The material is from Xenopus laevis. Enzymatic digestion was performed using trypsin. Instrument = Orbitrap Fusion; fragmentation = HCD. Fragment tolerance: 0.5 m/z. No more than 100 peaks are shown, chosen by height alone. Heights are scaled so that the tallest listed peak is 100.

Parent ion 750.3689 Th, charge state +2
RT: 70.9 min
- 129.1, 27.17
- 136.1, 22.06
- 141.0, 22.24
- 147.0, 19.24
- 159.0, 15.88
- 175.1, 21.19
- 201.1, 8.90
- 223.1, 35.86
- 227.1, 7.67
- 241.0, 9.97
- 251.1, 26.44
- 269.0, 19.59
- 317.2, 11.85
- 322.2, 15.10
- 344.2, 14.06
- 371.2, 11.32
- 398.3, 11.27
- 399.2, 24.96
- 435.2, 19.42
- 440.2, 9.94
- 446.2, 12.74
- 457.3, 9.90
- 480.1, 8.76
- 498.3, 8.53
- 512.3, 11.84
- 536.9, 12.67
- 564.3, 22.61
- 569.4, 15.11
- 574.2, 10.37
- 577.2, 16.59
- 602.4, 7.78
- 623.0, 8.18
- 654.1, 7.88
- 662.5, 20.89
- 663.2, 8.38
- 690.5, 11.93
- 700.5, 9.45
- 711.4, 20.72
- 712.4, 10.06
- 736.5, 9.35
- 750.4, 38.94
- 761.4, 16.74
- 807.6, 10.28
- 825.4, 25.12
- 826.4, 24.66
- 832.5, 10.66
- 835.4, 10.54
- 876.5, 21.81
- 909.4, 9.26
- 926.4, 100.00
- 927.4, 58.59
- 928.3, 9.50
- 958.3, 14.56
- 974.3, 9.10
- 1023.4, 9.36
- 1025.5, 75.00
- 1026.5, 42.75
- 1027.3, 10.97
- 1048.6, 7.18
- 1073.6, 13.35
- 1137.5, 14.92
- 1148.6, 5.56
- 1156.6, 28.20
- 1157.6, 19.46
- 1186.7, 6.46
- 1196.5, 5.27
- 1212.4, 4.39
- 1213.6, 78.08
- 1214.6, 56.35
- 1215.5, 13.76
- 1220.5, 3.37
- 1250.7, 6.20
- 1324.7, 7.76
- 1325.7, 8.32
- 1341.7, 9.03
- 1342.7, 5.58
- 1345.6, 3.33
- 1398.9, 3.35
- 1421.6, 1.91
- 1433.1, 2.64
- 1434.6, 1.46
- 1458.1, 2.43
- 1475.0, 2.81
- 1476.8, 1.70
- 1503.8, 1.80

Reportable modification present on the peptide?
Negative.

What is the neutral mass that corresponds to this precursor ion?
The neutral mass is 1498.723 Da, from (m/z − 1.00728) × 2.

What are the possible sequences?
GTQGMVTNFEIFR (prob. 0.99)

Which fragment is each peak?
{"141.0": "b2-18", "159.0": "b2", "175.1": "y1", "269.0": "b3-18", "322.2": "y2", "344.2": "b4", "435.2": "y3", "564.3": "y4", "574.2": "b6", "711.4": "y5", "712.4": "y5 isotope", "825.4": "y6", "909.4": "y7-17", "926.4": "y7", "927.4": "y7 isotope", "1025.5": "y8", "1026.5": "y8 isotope", "1156.6": "y9", "1157.6": "y9 isotope", "1196.5": "y10-17", "1213.6": "y10", "1214.6": "y10 isotope", "1324.7": "y11-17", "1325.7": "b12", "1341.7": "y11", "1342.7": "y11 isotope"}

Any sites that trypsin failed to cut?
None present.

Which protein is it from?
Eukaryotic translation initiation factor 3 subunit B (eif3b, Q569Z1), residues 412 to 424.

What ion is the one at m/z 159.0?
Assignment for m/z 159.0: b2, i.e. the first 2 residues (GT), charge 1+.